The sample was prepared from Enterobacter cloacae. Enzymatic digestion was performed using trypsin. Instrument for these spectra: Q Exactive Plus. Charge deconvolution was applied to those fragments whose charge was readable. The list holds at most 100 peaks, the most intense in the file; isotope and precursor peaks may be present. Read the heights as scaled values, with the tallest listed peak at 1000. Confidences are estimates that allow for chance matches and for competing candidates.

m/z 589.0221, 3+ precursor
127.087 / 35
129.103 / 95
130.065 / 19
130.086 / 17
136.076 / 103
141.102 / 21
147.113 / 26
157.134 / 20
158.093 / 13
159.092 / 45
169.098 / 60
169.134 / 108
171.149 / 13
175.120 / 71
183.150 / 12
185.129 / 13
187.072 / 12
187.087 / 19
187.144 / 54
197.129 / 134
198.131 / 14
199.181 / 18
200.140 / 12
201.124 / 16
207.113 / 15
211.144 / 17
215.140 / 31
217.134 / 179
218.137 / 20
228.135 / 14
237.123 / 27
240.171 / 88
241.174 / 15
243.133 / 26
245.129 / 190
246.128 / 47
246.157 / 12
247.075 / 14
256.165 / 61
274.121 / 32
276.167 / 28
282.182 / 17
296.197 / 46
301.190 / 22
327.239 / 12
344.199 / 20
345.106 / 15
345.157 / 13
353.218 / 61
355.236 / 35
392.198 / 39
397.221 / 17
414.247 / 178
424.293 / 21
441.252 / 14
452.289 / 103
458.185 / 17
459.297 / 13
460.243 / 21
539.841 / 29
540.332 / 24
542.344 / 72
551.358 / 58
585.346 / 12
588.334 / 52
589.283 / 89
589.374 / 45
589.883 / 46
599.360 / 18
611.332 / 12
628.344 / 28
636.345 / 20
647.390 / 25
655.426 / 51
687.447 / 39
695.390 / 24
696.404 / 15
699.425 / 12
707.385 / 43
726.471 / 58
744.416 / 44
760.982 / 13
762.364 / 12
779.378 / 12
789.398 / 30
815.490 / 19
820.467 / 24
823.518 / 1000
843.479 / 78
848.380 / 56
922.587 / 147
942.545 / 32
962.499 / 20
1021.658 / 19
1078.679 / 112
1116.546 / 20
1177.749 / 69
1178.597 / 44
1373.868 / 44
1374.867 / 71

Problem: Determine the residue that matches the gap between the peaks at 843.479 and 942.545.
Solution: The gap is 99.066, which matches valine (V), residue mass 99.068.

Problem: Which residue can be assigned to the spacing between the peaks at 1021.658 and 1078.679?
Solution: Peak-to-peak difference 57.021; matches glycine (G), residue mass 57.021.

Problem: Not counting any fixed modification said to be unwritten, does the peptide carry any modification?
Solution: Negative.

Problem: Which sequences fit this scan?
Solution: FPFPVVGVVPAIKPAAR [99%]

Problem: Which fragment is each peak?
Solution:
  141.102 internal-PA-CO
  157.134 internal-AI-CO
  158.093 y1-NH3
  169.098 internal-PA
  169.134 internal-PV-CO
  175.120 y1
  185.129 internal-AI
  197.129 internal-PV
  198.131 internal-PV+i
  217.134 a2
  218.137 a2+i
  245.129 b2
  246.157 y2
  256.165 internal-VVG
  282.182 internal-PAI
  296.197 internal-PVV
  344.199 internal-FPV
  353.218 internal-PVVG
  355.236 internal-VVGV
  392.198 b3
  397.221 y4-NH3
  414.247 y4
  441.252 internal-PFPV
  452.289 internal-PVVGV
  539.841 y11(2+)
  542.344 y5
  551.358 internal-PVVGVV
  655.426 y6
  726.471 y7
  744.416 b7
  815.490 a8
  823.518 y8
  843.479 b8
  922.587 y9
  942.545 b9
  1021.658 y10
  1078.679 y11
  1177.749 y12
  1373.868 y14
  1374.867 y14+i